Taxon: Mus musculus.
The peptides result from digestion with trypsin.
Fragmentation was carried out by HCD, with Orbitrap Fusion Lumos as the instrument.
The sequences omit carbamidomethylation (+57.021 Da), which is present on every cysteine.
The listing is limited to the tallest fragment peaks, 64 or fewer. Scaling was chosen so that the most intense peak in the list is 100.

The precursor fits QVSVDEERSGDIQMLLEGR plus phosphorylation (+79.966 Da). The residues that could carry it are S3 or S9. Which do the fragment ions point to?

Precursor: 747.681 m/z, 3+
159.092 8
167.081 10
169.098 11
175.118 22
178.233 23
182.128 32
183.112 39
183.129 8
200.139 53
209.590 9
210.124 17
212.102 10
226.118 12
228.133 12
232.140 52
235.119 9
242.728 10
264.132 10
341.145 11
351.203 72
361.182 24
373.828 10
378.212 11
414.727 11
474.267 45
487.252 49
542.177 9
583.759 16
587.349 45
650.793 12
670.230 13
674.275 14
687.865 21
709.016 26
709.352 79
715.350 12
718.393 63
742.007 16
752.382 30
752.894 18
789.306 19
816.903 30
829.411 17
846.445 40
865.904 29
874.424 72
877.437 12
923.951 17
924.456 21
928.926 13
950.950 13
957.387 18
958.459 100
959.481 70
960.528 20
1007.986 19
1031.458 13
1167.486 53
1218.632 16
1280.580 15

S3 accounts for y13++ at 752.382, y14++ at 816.903 and y15++ at 874.424, which S9 cannot do. The modified site is S3, giving QVS[+79.9663]VDEERSGDIQMLLEGR.

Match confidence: 0.99
Explained peaks:
* 175.118 = y1
* 200.139 = a2
* 210.124 = b2-H2O
* 228.133 = b2
* 232.140 = y2
* 361.182 = y3
* 414.727 = y7-H2O++
* 474.267 = y4
* 587.349 = y5
* 687.865 = y12++
* 718.393 = y6
* 742.007 = parent-NH3+++
* 752.382 = y13++
* 816.903 = y14++
* 829.411 = y7-NH3
* 846.445 = y7
* 865.904 = y15-NH3++
* 874.424 = y15++
* 923.951 = y16++
* 924.456 = y16++ isotope
* 958.459 = y17-H3PO4++
* 1007.986 = y18-H3PO4++
* 1167.486 = b10
* 1218.632 = y11